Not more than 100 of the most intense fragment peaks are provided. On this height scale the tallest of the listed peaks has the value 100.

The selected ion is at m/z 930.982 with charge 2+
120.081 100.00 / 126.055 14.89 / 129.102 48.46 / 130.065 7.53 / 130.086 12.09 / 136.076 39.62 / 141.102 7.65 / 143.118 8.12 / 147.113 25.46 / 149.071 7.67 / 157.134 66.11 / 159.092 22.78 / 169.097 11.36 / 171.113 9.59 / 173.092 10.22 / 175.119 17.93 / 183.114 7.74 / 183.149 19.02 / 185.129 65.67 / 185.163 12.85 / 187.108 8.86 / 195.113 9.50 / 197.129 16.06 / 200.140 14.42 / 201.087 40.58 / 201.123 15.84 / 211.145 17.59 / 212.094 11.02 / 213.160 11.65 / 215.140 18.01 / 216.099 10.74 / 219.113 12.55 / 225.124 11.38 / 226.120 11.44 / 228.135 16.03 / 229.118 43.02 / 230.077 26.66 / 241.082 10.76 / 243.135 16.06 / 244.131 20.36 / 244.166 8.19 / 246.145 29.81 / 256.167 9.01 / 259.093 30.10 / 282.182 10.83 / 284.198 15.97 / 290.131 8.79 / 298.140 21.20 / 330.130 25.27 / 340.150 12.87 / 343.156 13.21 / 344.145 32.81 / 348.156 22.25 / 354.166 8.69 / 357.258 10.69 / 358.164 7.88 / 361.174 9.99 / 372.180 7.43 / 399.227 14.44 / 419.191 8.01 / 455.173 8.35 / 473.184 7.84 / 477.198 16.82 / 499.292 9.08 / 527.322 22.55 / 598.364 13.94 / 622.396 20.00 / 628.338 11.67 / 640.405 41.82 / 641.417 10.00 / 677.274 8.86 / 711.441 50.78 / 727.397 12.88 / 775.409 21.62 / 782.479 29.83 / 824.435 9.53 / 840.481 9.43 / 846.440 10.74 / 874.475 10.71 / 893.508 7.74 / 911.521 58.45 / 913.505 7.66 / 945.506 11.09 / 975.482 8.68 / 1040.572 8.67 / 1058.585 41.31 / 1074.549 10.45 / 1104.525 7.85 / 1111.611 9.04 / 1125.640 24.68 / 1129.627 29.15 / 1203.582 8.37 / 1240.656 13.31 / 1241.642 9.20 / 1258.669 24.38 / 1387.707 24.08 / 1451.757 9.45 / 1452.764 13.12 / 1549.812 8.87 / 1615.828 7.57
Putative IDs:
1. ALVDKLAAEFAEELDNL (80%)
2. AIVDKLAAEFAEELDNL (15%)
Mass alone cannot separate the I and L versions.
What each peak is (best match):
immonium F: 120.081
a2: 157.134
internal AE-CO: 173.092
b2: 185.129
internal AE: 201.087
internal LV: 213.160
internal EL-CO: 215.140
internal FA: 219.113
internal EL-H2O: 225.124
y2-H2O: 228.135
y2-NH3: 229.118
internal DN: 230.077
internal EE-H2O: 241.082
internal EL: 243.135
internal DK: 244.131
y2: 246.145
internal LAA: 256.167
internal EE: 259.093
b3: 284.198
internal AEE: 330.130
internal ELD-H2O: 340.150
y3-NH3: 344.145
internal AEF: 348.156
internal EEL-H2O: 354.166
internal ELD: 358.164
y3: 361.174
internal EEL: 372.180
b4: 399.227
internal AAEF: 419.191
internal EFAE: 477.198
b5: 527.322
b6-H2O: 622.396
b6: 640.405
b7: 711.441
b8: 782.479
b9-H2O: 893.508
b9: 911.521
b10-H2O: 1040.572
b10: 1058.585
b11-H2O: 1111.611
b11: 1129.627
b12-H2O: 1240.656
b12-NH3: 1241.642
b12: 1258.669
b13: 1387.707
b15: 1615.828

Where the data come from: The protein sample was treated with trypsin for digestion. Tandem mass spectra were obtained on Q Exactive HF by means of HCD fragmentation.